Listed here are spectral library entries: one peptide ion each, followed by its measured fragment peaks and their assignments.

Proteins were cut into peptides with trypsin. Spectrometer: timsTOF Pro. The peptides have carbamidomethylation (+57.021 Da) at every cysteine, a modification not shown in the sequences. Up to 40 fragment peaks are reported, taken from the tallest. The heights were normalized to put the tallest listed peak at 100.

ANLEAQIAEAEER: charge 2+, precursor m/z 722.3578
246.123 6, 282.145 9 (b3-NH3)
299.169 11 (b3), 328.158 7
411.187 13 (b4-NH3), 427.230 12
428.212 25 (b4), 471.255 10 (a5)
499.245 9 (b5), 504.240 23 (y4)
510.220 10, 593.317 11
597.333 6, 609.280 11
627.307 21 (b6), 633.281 24 (y5)
646.325 12, 653.319 6
658.311 6, 671.331 18
704.318 98 (y6), 704.337 8
710.359 6, 713.306 7
713.364 8, 735.332 57
740.389 13 (b7), 817.400 73 (y7)
841.443 6, 905.437 18
928.434 10 (y8-NH3), 945.458 62 (y8)
1016.497 100 (y9), 1145.539 46 (y10)
1170.505 9, 1258.629 22 (y11)
1425.661 11, 1442.719 26
1444.637 24, 1445.710 17
Estimated confidence: near certain, 99%